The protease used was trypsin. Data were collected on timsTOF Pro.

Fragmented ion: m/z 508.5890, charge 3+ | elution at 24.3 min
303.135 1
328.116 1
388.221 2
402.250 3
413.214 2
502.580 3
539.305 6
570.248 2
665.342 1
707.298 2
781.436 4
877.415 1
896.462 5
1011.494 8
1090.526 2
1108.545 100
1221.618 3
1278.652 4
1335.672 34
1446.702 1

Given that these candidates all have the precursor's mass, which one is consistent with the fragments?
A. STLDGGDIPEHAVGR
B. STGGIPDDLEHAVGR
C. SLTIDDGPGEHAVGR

B fits best. How many b and y ions does each candidate match? 3 for A, 10 for B and 2 for C.

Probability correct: 0.99
Annotated peaks: 303.135 -> b4, 328.116 -> internal-PDD, 402.250 -> y4, 502.580 -> p-H2O^3+, 539.305 -> y5, 570.248 -> internal-PDDLE, 781.436 -> y7, 896.462 -> y8, 1011.494 -> y9, 1090.526 -> y10-H2O, 1108.545 -> y10, 1221.618 -> y11, 1278.652 -> y12, 1335.672 -> y13